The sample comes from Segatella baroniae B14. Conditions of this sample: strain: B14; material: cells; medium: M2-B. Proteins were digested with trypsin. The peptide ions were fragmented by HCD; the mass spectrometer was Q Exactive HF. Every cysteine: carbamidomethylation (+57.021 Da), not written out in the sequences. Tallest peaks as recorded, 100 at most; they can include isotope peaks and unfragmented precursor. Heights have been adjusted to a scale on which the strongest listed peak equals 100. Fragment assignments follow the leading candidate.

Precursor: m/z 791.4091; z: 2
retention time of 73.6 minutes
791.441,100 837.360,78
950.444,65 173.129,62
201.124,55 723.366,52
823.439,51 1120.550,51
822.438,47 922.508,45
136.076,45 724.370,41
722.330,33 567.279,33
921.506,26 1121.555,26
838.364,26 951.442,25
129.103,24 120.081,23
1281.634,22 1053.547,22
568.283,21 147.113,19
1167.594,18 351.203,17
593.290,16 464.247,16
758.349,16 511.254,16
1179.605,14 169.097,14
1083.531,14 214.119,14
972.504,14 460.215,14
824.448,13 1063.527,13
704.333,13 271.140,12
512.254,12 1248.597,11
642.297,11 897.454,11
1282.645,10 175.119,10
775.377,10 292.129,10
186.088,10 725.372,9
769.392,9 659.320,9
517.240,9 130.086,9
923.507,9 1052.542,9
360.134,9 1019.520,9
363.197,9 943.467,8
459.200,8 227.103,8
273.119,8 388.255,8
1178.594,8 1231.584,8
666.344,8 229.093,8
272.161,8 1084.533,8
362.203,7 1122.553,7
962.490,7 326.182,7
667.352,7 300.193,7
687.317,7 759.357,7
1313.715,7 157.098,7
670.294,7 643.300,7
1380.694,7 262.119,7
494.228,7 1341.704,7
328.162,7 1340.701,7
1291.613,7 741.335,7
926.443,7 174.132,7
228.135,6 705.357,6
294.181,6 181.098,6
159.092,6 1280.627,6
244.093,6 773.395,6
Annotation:
147.113	y1 +K
362.203	y4 +GTG
769.392	y7 +FM(ox)I
897.454	y8 +Q
1083.531	y9 +W
157.098	b2 +VG
228.135	b3 +A
130.086	y1-NH3
943.467	b9-NH3
129.103	a2
120.081	imm F
159.092	imm W
1084.533	y9 isotope
Match: VGATGLWQFM(ox)IGTGK (very likely, 90%)
Mods: oxidation on M10
Formula: C72H112N18O20S
Calculated mass: 1580.8021 Da
Precursor error: +1.0 ppm
Bonds covered: 7 of 14
From protein: Membrane-bound lytic murein transglycosylase D (PBR_0735, D8DT56)
Organism: Segatella baroniae
Precursor neutral mass: 1580.804 Da
Stretches of unproven order: V1-G2, T4-L6, F9-I11, G12-G14